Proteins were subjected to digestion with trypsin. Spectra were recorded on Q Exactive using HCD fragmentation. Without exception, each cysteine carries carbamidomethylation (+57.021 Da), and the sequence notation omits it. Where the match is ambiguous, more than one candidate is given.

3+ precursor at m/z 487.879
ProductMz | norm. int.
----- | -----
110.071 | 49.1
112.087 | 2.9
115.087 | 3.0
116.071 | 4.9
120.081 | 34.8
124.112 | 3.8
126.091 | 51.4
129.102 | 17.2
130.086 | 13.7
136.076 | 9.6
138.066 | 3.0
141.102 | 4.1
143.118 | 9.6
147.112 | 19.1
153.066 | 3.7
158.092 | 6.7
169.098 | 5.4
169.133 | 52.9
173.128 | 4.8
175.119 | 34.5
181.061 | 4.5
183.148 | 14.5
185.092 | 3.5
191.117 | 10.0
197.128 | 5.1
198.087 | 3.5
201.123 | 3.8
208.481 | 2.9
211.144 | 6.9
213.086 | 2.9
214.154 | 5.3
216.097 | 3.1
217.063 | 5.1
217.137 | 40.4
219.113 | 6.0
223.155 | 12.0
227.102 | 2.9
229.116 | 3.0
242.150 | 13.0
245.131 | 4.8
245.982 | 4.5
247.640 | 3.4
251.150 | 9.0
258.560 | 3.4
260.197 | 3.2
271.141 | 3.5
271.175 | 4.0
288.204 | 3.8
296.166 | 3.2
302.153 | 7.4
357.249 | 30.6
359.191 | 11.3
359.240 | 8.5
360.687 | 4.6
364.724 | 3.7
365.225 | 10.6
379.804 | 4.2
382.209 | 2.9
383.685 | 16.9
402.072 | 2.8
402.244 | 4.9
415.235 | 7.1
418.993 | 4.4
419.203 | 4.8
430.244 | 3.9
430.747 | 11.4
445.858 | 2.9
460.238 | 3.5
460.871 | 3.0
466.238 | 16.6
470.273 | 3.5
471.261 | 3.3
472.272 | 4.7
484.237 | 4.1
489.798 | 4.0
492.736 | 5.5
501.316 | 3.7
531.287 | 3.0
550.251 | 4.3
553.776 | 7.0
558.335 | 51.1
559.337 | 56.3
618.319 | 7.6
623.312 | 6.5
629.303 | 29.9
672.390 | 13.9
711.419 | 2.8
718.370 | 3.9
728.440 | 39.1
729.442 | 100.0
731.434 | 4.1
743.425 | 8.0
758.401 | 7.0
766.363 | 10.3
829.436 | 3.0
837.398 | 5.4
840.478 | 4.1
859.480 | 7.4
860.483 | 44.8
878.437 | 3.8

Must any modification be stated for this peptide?
Yes (oxidation on M1).

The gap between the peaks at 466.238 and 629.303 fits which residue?
They sit 163.065 apart, and that matches tyrosine (Y) (residue mass 163.063).

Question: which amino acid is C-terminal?
That is arginine (R).

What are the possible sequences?
M(+15.99)NTDFAHYYQR (prob. 99%)

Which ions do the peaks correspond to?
{"imm. H": 110.071, "imm. R-NH3": 112.087, "imm. F": 120.081, "imm. Y": 136.076, "y1-NH3": 158.092, "y1": 175.119, "b2-CH4SO": 198.087, "y5^2": 383.685, "y6^2": 419.203, "y3": 466.238, "y7^2": 492.736, "y8^2": 550.251, "y4": 629.303, "y5": 766.363, "y6": 837.398}

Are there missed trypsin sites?
The peptide contains none.

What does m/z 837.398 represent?
It is y6 at m/z 837.398: the last 6 residues (AHYYQR), charge 1+.

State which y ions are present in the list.
y1, y3, y4, y5, y6, y7 and y8.